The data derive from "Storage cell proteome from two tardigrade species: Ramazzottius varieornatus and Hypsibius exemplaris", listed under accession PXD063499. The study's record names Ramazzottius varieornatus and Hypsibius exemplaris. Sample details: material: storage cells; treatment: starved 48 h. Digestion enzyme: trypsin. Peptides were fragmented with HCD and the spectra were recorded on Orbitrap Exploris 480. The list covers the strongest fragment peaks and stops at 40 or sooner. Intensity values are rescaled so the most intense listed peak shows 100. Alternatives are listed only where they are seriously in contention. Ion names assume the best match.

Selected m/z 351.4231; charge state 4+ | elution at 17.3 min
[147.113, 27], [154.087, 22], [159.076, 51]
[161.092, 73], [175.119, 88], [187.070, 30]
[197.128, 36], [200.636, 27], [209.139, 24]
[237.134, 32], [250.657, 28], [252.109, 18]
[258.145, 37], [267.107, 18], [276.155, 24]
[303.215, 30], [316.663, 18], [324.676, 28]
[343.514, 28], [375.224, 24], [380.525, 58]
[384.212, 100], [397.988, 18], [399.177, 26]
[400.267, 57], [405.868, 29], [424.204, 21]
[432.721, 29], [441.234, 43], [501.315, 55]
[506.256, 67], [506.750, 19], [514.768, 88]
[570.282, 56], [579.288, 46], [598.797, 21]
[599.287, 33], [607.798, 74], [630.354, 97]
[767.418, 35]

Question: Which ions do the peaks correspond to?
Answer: {"y6^2+": 384.212, "y5": 630.354, "y8^2+": 514.768, "y1": 175.119, "y10^2+": 607.798, "a2": 161.092, "y8-17^2+": 506.256, "y3": 400.267, "y9-18^2+": 570.282, "y4": 501.315, "int. GE-28": 159.076, "y9^2+": 579.288, "y7^2+": 441.234, "y6": 767.418, "y10-17^2+": 599.287, "int. GE": 187.070, "y2": 303.215, "y7-17^2+": 432.721, "y8^3+": 343.514, "y3^2+": 200.636, "int. FNH": 399.177, "y10-18^2+": 598.797, "int. NH": 252.109, "int. HE": 267.107}

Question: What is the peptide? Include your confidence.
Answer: TSGEFNHETPKR
ID confidence: near certain

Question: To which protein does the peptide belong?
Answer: DUF19 domain-containing protein (RvY_05240-1, A0A1D1UUE4, Ramazzottius varieornatus), residues 156 to 167.